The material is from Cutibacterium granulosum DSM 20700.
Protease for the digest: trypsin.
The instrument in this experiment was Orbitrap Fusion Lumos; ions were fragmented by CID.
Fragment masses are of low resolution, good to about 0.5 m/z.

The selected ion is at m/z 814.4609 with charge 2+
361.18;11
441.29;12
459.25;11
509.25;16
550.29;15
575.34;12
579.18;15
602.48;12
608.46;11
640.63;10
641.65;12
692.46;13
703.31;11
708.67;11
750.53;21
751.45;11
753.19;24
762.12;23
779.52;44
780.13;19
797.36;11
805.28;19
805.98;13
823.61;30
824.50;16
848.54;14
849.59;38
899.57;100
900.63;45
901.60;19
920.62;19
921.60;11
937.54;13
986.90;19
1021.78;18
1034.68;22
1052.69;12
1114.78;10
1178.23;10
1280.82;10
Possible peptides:
1. LQAKPVIVATQMLES: 99%
PTMs: none
Calculated monoisotopic mass: 1626.9015 Da
Mass error: +3.5 ppm
Peptide ends: one end was not made by the enzyme
Annotation: 779.52 y_7, 849.59 b_8, 762.12 b_14^2, 750.53 b_7, 920.62 b_9, 1021.78 b_10, 575.34 b_11^2, 441.29 b_4, 921.60 b_9 M+1, 751.45 b_7 M+1, 1280.82 b_12